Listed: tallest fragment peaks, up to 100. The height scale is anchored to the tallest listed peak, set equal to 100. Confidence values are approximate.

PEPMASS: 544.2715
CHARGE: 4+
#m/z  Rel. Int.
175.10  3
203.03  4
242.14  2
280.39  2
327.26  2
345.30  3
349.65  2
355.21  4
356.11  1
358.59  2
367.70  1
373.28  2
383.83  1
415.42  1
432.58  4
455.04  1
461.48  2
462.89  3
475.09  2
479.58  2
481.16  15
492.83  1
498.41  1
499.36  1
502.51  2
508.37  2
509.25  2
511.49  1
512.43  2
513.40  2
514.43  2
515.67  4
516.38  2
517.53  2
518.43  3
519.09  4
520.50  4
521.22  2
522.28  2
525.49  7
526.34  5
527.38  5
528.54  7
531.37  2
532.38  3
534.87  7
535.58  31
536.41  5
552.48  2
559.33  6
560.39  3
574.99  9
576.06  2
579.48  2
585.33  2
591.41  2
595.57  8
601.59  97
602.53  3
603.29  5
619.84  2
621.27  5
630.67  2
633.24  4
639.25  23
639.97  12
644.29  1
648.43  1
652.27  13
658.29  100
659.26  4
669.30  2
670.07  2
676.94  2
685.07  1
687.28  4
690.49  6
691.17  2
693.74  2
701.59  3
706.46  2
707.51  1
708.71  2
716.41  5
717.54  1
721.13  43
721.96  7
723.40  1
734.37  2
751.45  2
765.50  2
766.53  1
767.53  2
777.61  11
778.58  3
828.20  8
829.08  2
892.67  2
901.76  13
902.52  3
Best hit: DSGLFTLYEVWESKDKEK (prob. 99%)
Chemical formula: C99H148N22O33
Calculated mass: 2173.0579 Da
Intensity explained: 58%
Cleavages seen: 5 of 17
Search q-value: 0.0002
Measured neutral mass: 2173.057 Da
Peak annotations: 175.10 -> a2, 203.03 -> b2, 373.28 -> b4, 481.16 -> y11+++, 574.99 -> y9++, 595.57 -> y14-H2O+++, 601.59 -> y14+++, 603.29 -> b6-H2O, 621.27 -> b6, 639.25 -> y10++ or y15+++, 652.27 -> y16-H2O+++, 658.29 -> y16+++, 721.13 -> y11++ or b12++, 777.61 -> y12++, 828.20 -> y13++ or b14++, 901.76 -> y14++

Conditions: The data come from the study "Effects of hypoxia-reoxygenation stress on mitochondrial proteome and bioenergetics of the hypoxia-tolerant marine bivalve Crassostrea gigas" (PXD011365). The sample was prepared from Magallana gigas. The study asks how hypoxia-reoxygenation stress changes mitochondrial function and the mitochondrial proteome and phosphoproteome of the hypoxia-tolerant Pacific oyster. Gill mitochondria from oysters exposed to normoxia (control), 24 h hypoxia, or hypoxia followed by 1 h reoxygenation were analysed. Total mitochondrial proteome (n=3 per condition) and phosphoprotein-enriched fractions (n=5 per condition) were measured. Sample conditions: material: gill mitochondria; extract: phosphoprotein-enriched mitochondrial proteins. Enzymatic digestion was performed using trypsin. Expect fragment mass errors of up to 0.5 m/z.